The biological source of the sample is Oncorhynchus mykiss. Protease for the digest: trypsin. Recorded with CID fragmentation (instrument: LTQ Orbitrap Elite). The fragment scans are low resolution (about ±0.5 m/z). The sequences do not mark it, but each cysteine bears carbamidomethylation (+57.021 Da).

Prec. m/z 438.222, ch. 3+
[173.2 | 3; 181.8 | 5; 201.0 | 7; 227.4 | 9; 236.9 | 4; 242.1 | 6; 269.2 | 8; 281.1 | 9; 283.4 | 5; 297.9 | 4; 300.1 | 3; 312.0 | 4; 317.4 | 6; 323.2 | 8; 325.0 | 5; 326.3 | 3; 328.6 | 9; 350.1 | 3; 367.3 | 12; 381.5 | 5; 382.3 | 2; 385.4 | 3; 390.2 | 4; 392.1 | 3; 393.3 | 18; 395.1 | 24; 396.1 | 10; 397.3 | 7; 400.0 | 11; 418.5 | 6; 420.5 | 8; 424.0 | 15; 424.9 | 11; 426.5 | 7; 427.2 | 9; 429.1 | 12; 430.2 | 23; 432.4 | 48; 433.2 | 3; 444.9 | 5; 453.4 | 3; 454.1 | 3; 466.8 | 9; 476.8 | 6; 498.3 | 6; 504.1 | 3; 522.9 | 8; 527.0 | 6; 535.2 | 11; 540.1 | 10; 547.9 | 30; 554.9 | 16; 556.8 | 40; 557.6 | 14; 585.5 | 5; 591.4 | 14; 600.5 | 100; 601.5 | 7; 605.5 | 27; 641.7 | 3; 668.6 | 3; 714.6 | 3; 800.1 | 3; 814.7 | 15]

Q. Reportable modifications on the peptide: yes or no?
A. Modifications to report: none.

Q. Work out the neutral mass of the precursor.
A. Computed: 1311.644 Da. Method: (m/z − 1.00728) × 3.

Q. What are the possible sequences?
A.
1) LSCHFSQAIHL [confident]

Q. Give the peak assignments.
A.
269.2: y2
227.4: y4^2
476.8: y8^2
556.8: y9^2
600.5: y10^2
201.0: b2
498.3: b4
323.2: b5^2
522.9: b9^2
547.9: y9-18^2
591.4: b10^2 or y10-18^2
432.4: precursor-18^3

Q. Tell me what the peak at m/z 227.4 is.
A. At m/z 227.4 the ion is y4^2, which denotes the last 4 residues (AIHL), charge 2+.

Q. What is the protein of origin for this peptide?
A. Vitellogenin (vtg1, Q92093), residues 623 to 633 (shared; other genes: 42).

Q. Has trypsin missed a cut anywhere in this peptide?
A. Count: 0.

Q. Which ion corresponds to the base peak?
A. You are looking at y10^2 at m/z 600.5, which corresponds to the last 10 residues (SCHFSQAIHL), charge 2+.